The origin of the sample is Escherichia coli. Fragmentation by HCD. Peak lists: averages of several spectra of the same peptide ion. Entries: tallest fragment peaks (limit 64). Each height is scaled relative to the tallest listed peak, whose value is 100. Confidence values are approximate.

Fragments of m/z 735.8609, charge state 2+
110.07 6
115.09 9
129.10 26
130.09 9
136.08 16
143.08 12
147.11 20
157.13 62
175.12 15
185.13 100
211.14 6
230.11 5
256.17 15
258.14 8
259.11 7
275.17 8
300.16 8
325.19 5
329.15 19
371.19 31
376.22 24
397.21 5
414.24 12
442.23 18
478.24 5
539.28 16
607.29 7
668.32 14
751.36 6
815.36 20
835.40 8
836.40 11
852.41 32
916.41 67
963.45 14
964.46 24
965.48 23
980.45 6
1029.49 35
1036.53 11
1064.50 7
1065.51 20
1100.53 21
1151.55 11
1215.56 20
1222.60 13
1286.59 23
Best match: LAADALTM[+15.9949]EYTQK
Confidence: 99%
Molecular formula: C63H103N15O23S
Cleavages seen: 11 of 12
From protein: Putative oxidoreductase YgfK (ygfK, Q46811)
Location: 424-436
Species: Escherichia coli
Order taken from the database: L1-A2
Peak labels:
115.09 → AA-CO internal
129.10 → y1-H2O
130.09 → y1-NH3
136.08 → Imm-Y
143.08 → AA internal
147.11 → y1
157.13 → a2
185.13 → b2
230.11 → TQ internal
256.17 → b3
258.14 → y2-NH3
275.17 → y2
300.16 → DAL internal
329.15 → AADA internal
371.19 → b4
376.22 → y3
414.24 → a5
442.23 → b5
539.28 → y4
668.32 → y5
751.36 → y6-CH4SO
815.36 → y6
852.41 → y7-CH4SO
916.41 → y7
965.48 → y8-CH4SO
1029.49 → y8
1036.53 → y9-CH4SO
1100.53 → y9
1151.55 → y10-CH4SO
1215.56 → y10
1222.60 → y11-CH4SO
1286.59 → y11